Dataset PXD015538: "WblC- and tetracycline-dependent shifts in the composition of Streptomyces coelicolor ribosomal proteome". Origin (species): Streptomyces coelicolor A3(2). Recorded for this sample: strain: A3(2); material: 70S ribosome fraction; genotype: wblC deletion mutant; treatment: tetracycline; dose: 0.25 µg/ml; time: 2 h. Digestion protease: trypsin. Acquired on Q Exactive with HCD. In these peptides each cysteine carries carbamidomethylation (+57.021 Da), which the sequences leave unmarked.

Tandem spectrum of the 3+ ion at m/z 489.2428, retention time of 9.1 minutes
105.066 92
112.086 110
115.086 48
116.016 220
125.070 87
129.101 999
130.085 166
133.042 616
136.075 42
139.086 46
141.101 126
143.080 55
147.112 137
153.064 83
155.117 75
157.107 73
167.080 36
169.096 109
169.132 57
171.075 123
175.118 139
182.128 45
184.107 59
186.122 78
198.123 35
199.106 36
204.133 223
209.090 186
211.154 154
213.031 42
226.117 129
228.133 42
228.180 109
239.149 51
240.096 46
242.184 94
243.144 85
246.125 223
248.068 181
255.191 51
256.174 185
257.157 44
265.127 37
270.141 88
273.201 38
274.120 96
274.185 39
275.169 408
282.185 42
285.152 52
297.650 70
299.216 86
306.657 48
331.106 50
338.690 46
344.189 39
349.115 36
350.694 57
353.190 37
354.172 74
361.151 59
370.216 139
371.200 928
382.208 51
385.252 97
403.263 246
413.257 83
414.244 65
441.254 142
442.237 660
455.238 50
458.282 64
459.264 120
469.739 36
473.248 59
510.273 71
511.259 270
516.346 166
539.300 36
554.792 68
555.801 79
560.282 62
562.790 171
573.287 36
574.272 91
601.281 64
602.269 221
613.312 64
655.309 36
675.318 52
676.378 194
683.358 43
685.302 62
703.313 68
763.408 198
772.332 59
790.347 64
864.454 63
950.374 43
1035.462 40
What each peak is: 147.112 = y1 | 204.133 = y2 | 275.169 = y3 | 403.263 = y4 | 516.346 = y5 | 676.378 = y6 | 338.690 = y6^2 | 763.408 = y7 | 382.208 = y7^2 | 864.454 = y8 | 655.309 = y12^2 | 256.174 = b2 | 371.200 = b3 | 442.237 = b4 | 602.269 = b5 | 703.313 = b6 | 790.347 = b7 | 950.374 = b8 | 129.101 = y1-H2O | 130.085 = y1-NH3 | 186.122 = y2-H2O | 257.157 = y3-H2O | 385.252 = y4-H2O | 239.149 = b2-NH3 | 353.190 = b3-H2O | 354.172 = b3-NH3 | 685.302 = b6-H2O | 772.332 = b7-H2O | 228.180 = a2 | 414.244 = a4 | 574.272 = a5 | 675.318 = a6 | 331.106 = int CTS-H2O | 349.115 = int CTS | 361.151 = int SCI | 473.248 = int CIKA | 112.086 = immonium R-NH3 | 133.042 = immonium C(cam)
Best hit: RVN[Deamidated]ACTSCIKAGK
ID confidence: firm, 98%
Modifications: deamidation on N3 | Chemical formula: C58H104N20O20S2 | Theoretical neutral mass: 1464.7177 Da | Error: -7.6 ppm | Share of listed intensity explained: 57% | Bonds covered: 12 of 12 | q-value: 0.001 | From protein: Large ribosomal subunit protein bL28A (rpmB1, Q9ZBR5) | Species: Streptomyces coelicolor | Observed mass: 1464.707 Da